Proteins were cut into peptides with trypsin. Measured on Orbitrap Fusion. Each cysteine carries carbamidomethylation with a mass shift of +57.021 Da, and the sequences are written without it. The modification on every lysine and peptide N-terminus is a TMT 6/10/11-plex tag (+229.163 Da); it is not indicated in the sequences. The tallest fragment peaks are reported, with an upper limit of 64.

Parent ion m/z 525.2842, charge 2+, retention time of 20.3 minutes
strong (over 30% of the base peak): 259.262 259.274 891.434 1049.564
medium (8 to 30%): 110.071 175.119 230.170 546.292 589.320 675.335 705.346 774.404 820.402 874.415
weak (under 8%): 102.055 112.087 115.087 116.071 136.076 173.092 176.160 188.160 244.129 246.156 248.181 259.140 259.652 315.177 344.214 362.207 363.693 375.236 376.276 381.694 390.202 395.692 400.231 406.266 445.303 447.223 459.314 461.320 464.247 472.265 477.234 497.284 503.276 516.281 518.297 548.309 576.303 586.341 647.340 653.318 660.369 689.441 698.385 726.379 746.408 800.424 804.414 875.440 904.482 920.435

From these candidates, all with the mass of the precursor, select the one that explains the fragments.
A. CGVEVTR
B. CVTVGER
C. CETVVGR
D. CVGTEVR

A
b and y ions with a match: 8 for A, 5 for B, 4 for C and 6 for D.

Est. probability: 95%
Matched peaks: 175.119 y1, 375.236 y3, 660.369 y6, 390.202 b1, 447.223 b2, 546.292 b3, 675.335 b4, 774.404 b5, 259.140 y2-17, 244.129 y4-17^2+, 362.207 a1, 518.297 a3, 647.340 a4, 746.408 a5, 516.281 precursor-18^2+, 1049.564 precursor, 102.055 immonium E, 112.087 immonium R-17, 230.170 tag ion